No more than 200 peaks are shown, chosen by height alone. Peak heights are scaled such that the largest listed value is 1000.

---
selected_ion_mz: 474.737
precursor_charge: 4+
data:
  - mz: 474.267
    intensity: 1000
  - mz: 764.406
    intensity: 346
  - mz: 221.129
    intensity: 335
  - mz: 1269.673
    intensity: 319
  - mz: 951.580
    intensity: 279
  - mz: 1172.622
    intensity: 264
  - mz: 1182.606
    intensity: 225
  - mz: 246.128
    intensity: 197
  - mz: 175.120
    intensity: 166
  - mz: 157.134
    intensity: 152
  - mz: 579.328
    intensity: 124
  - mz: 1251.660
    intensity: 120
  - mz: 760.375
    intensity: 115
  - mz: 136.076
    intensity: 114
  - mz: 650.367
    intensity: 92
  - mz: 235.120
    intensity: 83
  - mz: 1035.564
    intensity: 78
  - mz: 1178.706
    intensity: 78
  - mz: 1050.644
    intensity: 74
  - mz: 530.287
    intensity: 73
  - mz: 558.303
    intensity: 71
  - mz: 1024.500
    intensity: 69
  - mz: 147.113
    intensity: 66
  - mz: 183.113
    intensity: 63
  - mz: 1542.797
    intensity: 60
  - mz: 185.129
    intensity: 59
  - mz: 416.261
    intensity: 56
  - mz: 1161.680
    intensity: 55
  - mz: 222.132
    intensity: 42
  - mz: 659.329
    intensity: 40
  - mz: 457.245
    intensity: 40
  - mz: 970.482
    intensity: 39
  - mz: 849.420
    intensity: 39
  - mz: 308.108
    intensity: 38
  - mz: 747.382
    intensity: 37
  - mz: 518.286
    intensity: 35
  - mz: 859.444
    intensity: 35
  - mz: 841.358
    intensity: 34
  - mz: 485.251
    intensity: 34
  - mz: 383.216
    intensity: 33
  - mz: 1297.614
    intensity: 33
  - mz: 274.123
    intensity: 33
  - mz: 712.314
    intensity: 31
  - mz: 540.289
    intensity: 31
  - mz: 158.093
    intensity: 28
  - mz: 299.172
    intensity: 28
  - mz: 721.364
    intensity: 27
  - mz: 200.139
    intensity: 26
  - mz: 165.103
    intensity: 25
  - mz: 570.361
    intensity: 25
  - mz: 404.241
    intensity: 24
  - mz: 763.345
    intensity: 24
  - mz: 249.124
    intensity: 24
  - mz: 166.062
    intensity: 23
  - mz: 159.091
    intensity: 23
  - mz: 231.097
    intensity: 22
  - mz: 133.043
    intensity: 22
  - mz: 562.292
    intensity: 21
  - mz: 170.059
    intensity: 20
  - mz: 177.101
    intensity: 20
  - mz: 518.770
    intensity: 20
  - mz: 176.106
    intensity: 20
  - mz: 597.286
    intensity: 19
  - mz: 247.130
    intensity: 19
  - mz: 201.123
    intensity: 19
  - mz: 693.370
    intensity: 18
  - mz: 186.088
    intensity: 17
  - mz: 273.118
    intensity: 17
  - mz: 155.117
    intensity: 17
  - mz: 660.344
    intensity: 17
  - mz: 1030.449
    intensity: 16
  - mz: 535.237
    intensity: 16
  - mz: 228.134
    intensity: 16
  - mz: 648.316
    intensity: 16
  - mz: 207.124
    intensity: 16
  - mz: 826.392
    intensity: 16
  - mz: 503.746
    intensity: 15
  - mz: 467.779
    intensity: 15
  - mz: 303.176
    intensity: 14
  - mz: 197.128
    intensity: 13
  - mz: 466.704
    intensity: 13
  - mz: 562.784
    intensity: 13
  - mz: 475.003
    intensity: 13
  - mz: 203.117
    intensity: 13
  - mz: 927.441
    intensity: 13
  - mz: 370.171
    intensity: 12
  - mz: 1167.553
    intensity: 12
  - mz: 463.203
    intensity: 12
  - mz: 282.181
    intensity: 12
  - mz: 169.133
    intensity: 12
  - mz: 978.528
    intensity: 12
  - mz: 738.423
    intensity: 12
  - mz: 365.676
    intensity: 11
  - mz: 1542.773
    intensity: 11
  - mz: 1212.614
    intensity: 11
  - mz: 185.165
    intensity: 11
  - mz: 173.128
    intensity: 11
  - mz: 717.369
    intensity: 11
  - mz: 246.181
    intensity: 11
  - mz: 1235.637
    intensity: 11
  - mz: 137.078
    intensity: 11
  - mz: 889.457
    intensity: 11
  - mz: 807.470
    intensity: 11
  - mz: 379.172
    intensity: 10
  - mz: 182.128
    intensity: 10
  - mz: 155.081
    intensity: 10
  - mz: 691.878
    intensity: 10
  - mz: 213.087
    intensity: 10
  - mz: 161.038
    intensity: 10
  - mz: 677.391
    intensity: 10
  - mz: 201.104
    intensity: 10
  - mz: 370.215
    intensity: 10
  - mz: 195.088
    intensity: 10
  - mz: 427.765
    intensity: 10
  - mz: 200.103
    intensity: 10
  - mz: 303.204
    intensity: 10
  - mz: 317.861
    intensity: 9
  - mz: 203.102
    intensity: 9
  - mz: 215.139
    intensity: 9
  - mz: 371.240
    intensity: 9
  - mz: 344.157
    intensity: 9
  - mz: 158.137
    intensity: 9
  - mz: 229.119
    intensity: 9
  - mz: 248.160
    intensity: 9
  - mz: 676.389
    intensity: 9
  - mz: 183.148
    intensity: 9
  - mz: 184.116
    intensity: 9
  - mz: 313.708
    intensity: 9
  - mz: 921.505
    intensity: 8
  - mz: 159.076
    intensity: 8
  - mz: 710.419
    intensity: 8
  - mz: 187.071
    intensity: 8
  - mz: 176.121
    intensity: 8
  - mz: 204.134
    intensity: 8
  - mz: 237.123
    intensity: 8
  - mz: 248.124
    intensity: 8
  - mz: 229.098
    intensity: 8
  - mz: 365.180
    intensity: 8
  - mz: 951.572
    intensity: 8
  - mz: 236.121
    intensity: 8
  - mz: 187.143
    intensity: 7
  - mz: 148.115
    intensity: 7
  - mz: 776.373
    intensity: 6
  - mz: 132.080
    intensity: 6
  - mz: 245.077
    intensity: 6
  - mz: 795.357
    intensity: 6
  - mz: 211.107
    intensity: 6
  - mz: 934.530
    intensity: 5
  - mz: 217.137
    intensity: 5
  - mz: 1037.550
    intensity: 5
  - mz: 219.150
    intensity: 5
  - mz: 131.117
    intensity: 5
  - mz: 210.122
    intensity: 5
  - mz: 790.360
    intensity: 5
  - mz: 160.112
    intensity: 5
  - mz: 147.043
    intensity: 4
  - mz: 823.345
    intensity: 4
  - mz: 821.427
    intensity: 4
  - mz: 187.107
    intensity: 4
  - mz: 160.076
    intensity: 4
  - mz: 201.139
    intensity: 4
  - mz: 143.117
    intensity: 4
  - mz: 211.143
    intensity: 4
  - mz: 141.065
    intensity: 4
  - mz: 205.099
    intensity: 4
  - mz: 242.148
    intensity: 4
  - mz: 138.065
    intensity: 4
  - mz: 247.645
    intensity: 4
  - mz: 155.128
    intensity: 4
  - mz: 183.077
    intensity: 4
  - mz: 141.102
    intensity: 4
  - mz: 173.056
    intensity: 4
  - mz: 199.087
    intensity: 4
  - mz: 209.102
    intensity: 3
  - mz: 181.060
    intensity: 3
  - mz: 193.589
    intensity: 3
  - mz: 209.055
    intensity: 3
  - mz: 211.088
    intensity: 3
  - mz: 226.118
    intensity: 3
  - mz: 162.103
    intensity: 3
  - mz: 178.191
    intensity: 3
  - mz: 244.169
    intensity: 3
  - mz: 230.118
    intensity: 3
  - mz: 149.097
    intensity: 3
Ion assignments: y1 +K (147.11), y2 +V (246.18), y3 +G (303.20), y6 +GPI (570.36), b2 +TF (249.12), b7-H2O (795.36), a2 (221.13), imm. C(cam) (133.04), y1 iso1 (148.12), a2 iso1 (222.13)
Peptide matches:
#1 TFC[+57.0215]IPHGGGGPGM[+57.0215]GPIGVK [15%]
#2 TFC[+57.0215]IPH[+57.0215]GGGGPGMGPIGVK [10%]
#3 [+57.0215]-TFC[+57.0215]IPHGGGGPGMGPIGVK [10%]
Same sequence; the site is what is uncertain.
Observed mass: 1894.919 Da

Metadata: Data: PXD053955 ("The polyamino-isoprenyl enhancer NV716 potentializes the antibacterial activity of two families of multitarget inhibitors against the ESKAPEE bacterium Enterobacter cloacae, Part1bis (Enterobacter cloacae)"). The sample was sourced from Enterobacter cloacae. Sample conditions: strain: ATCC 23355; material: cell lysate; extract: streptavidin enrichment of click-labelled proteins. Digestion protease: trypsin. Spectra from Q Exactive Plus. Multiply charged fragments may be listed at their singly charged m/z, since the data were charge-deconvoluted.